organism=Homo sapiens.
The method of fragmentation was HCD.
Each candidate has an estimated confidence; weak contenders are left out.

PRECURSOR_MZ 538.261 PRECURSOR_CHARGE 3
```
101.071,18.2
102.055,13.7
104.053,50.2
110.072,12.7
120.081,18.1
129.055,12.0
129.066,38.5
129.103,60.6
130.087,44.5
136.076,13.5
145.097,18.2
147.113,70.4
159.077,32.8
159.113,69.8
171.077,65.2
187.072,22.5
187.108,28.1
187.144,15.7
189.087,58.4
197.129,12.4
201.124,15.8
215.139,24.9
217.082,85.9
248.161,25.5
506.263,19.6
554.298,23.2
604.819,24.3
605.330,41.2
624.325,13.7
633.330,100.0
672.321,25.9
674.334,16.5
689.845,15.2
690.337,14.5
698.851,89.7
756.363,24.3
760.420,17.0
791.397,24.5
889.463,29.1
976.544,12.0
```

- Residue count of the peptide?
  Number of residues: 14.

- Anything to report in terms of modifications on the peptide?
  No, nothing to report.

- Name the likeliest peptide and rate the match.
  TDMGTMQERITTTK
Match probability: 99%
Competing matches: -

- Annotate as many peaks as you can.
  633.330 y11++ | 698.851 y12++ | 217.082 b2 | 147.113 y1 | 129.103 y1-H2O | 189.087 a2 | 104.053 immonium M | 130.087 y1-NH3 | 159.077 int. GT | 248.161 y2 | 215.139 int. IT | 756.363 y13++ | 604.819 y10++ | 554.298 y9++ | 101.071 immonium Q | 187.144 int. IT-CO | 689.845 y12-H2O++ | 690.337 y12-NH3++ | 624.325 y11-H2O++ | 102.055 immonium E | 197.129 int. IT-H2O | 976.544 y8

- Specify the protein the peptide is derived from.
  ATP synthase F(1) complex subunit beta, mitochondrial (ATP5F1B, P06576), residues 337 to 350.

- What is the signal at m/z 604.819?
  mz=604.819; ion=y10++; description=the last 10 residues (TMQERITTTK), charge 2+